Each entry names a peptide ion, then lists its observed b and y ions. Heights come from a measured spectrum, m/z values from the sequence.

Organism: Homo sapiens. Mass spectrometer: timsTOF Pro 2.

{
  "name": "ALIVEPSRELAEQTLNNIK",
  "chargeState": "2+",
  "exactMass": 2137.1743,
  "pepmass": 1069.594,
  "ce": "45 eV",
  "msms": [[488.283, 100, "y4"], [702.414, 46, "y6"], [1179.673, 20, "b11"], [1308.716, 56, "b12"], [1436.774, 75, "b13"]]
}

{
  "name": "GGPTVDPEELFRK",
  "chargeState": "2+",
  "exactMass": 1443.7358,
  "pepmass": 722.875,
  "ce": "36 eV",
  "msms": [[313.151, 87, "b4"], [412.219, 38, "b5"], [450.282, 48, "y3"], [527.246, 52, "b6"], [563.366, 30, "y4"], [692.409, 26, "y5"], [753.341, 35, "b8"], [821.452, 36, "y6"], [882.384, 66, "b9"], [918.504, 100, "y7"], [995.468, 46, "b10"], [1033.531, 69, "y8"], [1132.600, 60, "y9"], [1142.536, 38, "b11"], [1233.647, 29, "y10"]]
}

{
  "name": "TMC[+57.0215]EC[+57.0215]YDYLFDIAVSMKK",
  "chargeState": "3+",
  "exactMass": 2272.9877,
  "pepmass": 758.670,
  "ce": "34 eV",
  "msms": [[233.095, 56, "b2"], [393.126, 100, "b3"], [446.252, 62, "y8++"], [493.280, 54, "y4"], [519.786, 78, "y9++"], [522.169, 53, "b4"], [592.349, 31, "y5"], [657.860, 63, "y11++"], [663.386, 68, "y6"], [682.199, 47, "b5"], [715.373, 51, "y12++"], [776.470, 24, "y7"], [876.920, 37, "y14++"], [891.497, 38, "y8"], [941.442, 36, "y15++"], [960.290, 37, "b7"], [1021.457, 97, "y16++"], [1038.565, 43, "y9"], [1123.353, 60, "b8"], [1151.649, 29, "y10"], [1314.713, 28, "y11"], [1429.740, 10, "y12"], [1592.803, 13, "y13"]]
}

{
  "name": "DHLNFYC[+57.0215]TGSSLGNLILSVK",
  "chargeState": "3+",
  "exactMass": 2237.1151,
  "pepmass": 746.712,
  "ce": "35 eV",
  "msms": [[253.093, 40, "b2"], [333.213, 40, "y3"], [366.177, 16, "b3"], [395.680, 34, "b6++"], [446.297, 58, "y4"], [480.220, 24, "b4"], [526.219, 38, "b8++"], [554.729, 33, "b9++"], [559.381, 59, "y5"], [598.245, 59, "b10++"], [627.289, 20, "b5"], [641.761, 61, "b11++"], [672.465, 24, "y6"], [786.508, 36, "y7"], [790.352, 100, "b6"], [840.378, 43, "b15++"], [843.530, 48, "y8"], [950.383, 52, "b7"], [956.614, 36, "y9"], [1043.646, 38, "y10"], [1051.430, 41, "b8"], [1062.051, 4, "y19++"], [1108.452, 46, "b9"], [1130.678, 18, "y11"], [1187.699, 24, "y12"], [1195.484, 33, "b10"], [1282.516, 28, "b11"], [1288.747, 9, "y13"]]
}

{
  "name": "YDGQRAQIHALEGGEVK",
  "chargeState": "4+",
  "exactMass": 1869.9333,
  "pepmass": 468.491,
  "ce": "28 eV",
  "msms": [[246.181, 100, "y2"], [432.245, 43, "y4"], [470.248, 66, "y9++"], [535.262, 94, "b9++"], [570.781, 39, "b10++"], [618.309, 83, "y6"], [731.393, 73, "y7"], [748.866, 67, "b14++"], [802.430, 30, "y8"], [813.387, 66, "b15++"], [819.374, 22, "b7"], [932.458, 64, "b8"], [939.489, 41, "y9"]]
}

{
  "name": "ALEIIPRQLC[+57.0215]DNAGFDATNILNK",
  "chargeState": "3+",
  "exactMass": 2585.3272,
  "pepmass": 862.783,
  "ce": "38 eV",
  "msms": [[261.156, 23, "y2"], [314.171, 70, "b3"], [374.240, 34, "y3"], [427.255, 87, "b4"], [444.743, 10, "y8++"], [461.279, 8, "b8++"], [487.324, 12, "y4"], [517.821, 11, "b9++"], [518.277, 15, "y9++"], [540.339, 59, "b5"], [546.788, 13, "y10++"], [582.306, 16, "y11++"], [597.837, 18, "b10++"], [601.367, 19, "y5"], [637.392, 6, "b6"], [639.328, 9, "y12++"], [655.350, 9, "b11++"], [696.841, 11, "y13++"], [702.414, 37, "y6"], [712.372, 15, "b12++"], [747.890, 42, "b13++"], [773.452, 37, "y7"], [776.401, 22, "b14++"], [776.857, 11, "y14++"], [793.493, 1, "b7"], [833.399, 10, "y15++"], [849.935, 13, "b15++"], [888.479, 61, "y8"], [897.428, 13, "y16++"], [907.449, 9, "b16++"], [921.552, 3, "b8"], [942.967, 9, "b17++"], [975.479, 24, "y17++"], [993.491, 9, "b18++"], [1024.005, 100, "y18++"], [1034.636, 12, "b9"], [1035.547, 25, "y9"], [1050.513, 1, "b19++"], [1080.547, 43, "y19++"], [1092.568, 59, "y10"], [1107.055, 12, "b20++"], [1137.089, 24, "y20++"], [1163.597, 14, "b21++"], [1163.605, 18, "y11"], [1194.666, 6, "b10"], [1201.610, 41, "y21++"], [1277.648, 4, "y12"], [1309.693, 7, "b11"], [1392.675, 1, "y13"], [1423.736, 6, "b12"], [1494.773, 6, "b13"], [1551.795, 2, "b14"], [1552.706, 5, "y14"], [1665.790, 8, "y15"]]
}

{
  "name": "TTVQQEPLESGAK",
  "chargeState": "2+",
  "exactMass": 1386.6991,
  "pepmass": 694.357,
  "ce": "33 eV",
  "msms": [[275.171, 45, "y3"], [362.203, 55, "y4"], [430.230, 63, "b4"], [491.246, 52, "y5"], [558.288, 52, "b5"], [687.331, 53, "b6"], [701.383, 100, "y7"], [830.425, 58, "y8"], [958.484, 96, "y9"], [1026.510, 64, "b9"], [1086.543, 91, "y10"], [1185.611, 41, "y11"]]
}